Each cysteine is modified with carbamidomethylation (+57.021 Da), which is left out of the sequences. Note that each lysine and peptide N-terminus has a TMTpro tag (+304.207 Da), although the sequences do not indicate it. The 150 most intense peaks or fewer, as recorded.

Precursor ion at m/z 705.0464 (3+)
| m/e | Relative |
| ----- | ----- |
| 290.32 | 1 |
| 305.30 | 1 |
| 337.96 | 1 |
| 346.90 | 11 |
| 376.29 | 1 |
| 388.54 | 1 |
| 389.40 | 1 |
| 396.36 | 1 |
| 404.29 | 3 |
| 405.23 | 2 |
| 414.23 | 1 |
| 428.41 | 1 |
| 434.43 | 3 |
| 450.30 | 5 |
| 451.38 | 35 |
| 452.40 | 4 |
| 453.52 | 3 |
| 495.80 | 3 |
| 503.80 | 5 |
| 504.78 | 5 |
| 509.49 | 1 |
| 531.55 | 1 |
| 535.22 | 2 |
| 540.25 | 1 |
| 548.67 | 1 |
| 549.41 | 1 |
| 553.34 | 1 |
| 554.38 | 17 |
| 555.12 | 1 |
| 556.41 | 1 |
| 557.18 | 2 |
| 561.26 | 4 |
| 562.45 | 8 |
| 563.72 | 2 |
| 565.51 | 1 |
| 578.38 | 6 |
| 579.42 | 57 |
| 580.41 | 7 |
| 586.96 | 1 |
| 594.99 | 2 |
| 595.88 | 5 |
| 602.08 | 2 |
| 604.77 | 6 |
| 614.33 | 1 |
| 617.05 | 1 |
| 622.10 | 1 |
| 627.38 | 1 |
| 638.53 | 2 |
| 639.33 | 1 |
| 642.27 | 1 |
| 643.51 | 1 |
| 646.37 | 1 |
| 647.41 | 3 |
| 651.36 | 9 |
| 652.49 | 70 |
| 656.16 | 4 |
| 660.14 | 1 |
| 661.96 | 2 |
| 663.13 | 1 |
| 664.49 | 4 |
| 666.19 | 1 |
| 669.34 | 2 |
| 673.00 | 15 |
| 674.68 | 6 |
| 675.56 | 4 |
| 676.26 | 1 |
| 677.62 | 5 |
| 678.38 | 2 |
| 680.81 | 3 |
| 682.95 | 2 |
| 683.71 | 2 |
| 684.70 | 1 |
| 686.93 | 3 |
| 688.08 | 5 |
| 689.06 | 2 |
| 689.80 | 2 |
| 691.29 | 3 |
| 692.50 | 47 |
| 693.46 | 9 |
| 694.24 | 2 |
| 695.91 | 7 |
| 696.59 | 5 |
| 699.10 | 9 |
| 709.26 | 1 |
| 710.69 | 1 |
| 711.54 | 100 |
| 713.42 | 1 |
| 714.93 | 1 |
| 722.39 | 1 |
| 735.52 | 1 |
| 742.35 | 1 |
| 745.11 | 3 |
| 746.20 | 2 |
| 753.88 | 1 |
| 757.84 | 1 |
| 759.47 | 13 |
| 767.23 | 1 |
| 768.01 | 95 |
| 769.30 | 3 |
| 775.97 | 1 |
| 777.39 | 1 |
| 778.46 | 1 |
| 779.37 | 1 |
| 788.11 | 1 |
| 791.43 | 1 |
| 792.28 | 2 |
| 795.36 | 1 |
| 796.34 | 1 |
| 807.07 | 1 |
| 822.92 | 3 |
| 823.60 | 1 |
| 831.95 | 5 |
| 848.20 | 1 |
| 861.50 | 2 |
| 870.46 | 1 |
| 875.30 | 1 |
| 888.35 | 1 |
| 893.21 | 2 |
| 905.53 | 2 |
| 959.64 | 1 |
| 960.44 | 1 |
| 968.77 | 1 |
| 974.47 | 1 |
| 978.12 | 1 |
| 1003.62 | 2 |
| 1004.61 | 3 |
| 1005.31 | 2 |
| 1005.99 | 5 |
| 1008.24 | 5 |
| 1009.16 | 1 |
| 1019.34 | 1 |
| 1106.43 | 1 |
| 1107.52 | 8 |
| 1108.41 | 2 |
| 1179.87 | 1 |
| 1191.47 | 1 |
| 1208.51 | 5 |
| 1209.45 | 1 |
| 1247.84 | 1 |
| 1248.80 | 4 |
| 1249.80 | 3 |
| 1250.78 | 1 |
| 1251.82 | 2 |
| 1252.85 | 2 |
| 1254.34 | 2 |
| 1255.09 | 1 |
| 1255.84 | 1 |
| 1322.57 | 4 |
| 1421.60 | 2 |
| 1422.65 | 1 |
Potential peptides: {"ETENDDVTNVIQK": "99%"}
Calculated mass: 2112.1196 Da | Precursor error: -1.0 ppm | Share of listed intensity explained: 57% | Bond coverage: 8 of 12 | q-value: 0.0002 | Protein: Importin-8 (IPO8, O15397) | Protein positions: 553-565 | Organism: Homo sapiens | Measured neutral mass: 2112.117 Da | Stretches of unproven order: E1-E3, N4-D6
Peak identities: y3++ (346.90), y1+ (451.38), y1+ isotope (452.40), y6++ (503.80), b6++ (504.78), b7++ (554.38), y2-NH3+ (562.45), y2+ (579.42), y2+ isotope (580.41), b8-H2O++ (595.88), b8++ (604.77), b9++ (661.96), b3+ (664.49), y3+ (692.50), y3+ isotope (693.46), precursor-H2O+++ (699.10), b10++ (711.54), b11++ (768.01), b12-H2O++ (822.92), b7+ (1107.52), b7+ isotope (1108.41), b8+ (1208.51), b8+ isotope (1209.45), b9+ (1322.57)

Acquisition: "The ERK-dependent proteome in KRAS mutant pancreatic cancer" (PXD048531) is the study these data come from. Material from Homo sapiens was analysed. Experimental condition: material: cultured cells; health: pancreatic ductal adenocarcinoma (KRAS mutant); extract: total peptides (global proteome); multiplexed conditions: SCH772984 1 uM vs vehicle (DMSO), 1 h and 24 h; fraction: 8. enzyme=trypsin. Measured on Orbitrap Fusion Lumos (CID). Fragment masses are of low resolution, good to about 0.5 m/z.